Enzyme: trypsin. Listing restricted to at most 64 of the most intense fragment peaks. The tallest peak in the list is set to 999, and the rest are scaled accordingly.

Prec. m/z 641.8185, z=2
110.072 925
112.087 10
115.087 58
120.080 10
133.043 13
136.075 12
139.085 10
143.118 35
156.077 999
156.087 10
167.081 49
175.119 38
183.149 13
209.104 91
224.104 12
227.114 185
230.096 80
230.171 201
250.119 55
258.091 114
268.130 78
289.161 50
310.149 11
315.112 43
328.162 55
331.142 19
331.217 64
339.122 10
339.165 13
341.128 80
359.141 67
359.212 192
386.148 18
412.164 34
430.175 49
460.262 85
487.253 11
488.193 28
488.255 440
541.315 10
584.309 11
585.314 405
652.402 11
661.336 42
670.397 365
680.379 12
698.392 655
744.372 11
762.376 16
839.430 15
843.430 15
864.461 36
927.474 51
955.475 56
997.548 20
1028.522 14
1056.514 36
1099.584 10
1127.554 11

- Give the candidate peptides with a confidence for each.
  (tmt)-EEPIPC(cam)TAH, 0.99

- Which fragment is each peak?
  156.077 is y1, 227.114 is y2, 328.162 is y3, 488.193 is y4, 359.212 is b1, 488.255 is b2, 585.314 is b3, 698.392 is b4, 955.475 is b6, 1056.514 is b7, 1127.554 is b8, 209.104 is y2-H2O, 310.149 is y3-H2O, 680.379 is b4-H2O, 331.217 is a1, 460.262 is a2, 670.397 is a4, 927.474 is a6, 1028.522 is a7, 230.096 is internal PC(cam)-CO, 258.091 is internal PC(cam), 341.128 is internal PC(cam)T-H2O, 359.141 is internal PC(cam)T, 430.175 is internal PC(cam)TA, 110.072 is H immonium, 133.043 is C(cam) immonium, 230.171 is intact tag

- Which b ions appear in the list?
  b1, b2, b3, b4, b6, b7 and b8.

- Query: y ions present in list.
  y1, y2, y3 and y4.